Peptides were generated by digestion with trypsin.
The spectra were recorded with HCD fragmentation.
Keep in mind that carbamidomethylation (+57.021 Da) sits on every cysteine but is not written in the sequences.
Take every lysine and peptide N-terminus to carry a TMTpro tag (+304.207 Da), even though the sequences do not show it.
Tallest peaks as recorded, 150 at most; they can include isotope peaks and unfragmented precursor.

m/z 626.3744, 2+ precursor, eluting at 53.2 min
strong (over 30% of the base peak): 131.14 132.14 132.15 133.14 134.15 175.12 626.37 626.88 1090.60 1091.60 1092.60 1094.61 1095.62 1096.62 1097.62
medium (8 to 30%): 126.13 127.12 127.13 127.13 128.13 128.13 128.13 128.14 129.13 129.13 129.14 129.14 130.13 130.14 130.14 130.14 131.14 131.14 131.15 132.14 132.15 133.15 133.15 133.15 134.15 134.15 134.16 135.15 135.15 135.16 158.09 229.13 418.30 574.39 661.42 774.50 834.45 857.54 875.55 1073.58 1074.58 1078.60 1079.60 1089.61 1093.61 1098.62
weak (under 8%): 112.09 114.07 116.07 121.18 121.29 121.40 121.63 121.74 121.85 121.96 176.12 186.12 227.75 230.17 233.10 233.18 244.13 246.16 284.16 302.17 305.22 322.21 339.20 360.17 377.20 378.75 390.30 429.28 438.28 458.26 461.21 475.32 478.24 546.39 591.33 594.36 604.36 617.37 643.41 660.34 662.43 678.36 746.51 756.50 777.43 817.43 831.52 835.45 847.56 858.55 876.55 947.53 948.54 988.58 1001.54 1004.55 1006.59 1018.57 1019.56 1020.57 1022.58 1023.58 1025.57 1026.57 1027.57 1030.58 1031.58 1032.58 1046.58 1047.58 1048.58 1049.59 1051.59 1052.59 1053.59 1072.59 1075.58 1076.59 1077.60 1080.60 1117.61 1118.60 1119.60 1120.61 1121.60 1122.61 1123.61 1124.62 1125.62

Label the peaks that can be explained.
175.12 y1, 246.16 y2, 377.20 y3, 478.24 y4, 591.33 y5, 678.36 y6, 777.43 y7, 834.45 y8, 418.30 b1, 475.32 b2, 574.39 b3, 661.42 b4, 774.50 b5, 875.55 b6, 1006.59 b7, 158.09 y1-NH3, 229.13 y2-NH3, 360.17 y3-NH3, 461.21 y4-NH3, 817.43 y8-NH3, 643.41 b4-H2O, 756.50 b5-H2O, 857.54 b6-H2O, 988.58 b7-H2O, 390.30 a1, 546.39 a3, 746.51 a5, 847.56 a6, 617.37 parent-H2O++, 626.37 parent++, 244.13 int(GVS), 284.16 int(SLT-H2O), 302.17 int(SLT), 112.09 imm(R-NH3), 305.22 cleaved tag, 126.13 reporter, 127.12 reporter, 127.13 reporter, 127.13 reporter, 128.13 reporter, 128.13 reporter, 128.13 reporter, 128.14 reporter, 129.13 reporter, 129.13 reporter, 129.14 reporter, 129.14 reporter, 130.13 reporter, 130.14 reporter, 130.14 reporter, 130.14 reporter, 131.14 reporter, 131.14 reporter, 131.14 reporter, 131.15 reporter, 132.14 reporter, 132.14 reporter, 132.15 reporter, 132.15 reporter, 133.14 reporter, 133.15 reporter, 133.15 reporter, 133.15 reporter, 134.15 reporter, 134.15 reporter, 134.15 reporter, 134.16 reporter, 135.15 reporter, 135.15 reporter, 135.16 reporter, 176.12 y1 13C, 626.88 parent++ 13C, 662.43 b4 13C, 835.45 y8 13C, 858.55 b6-H2O 13C, 876.55 b6 13C

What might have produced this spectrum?
LGVSLTMAR (very strong)

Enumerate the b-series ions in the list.
b1, b2, b3, b4, b5, b6 and b7.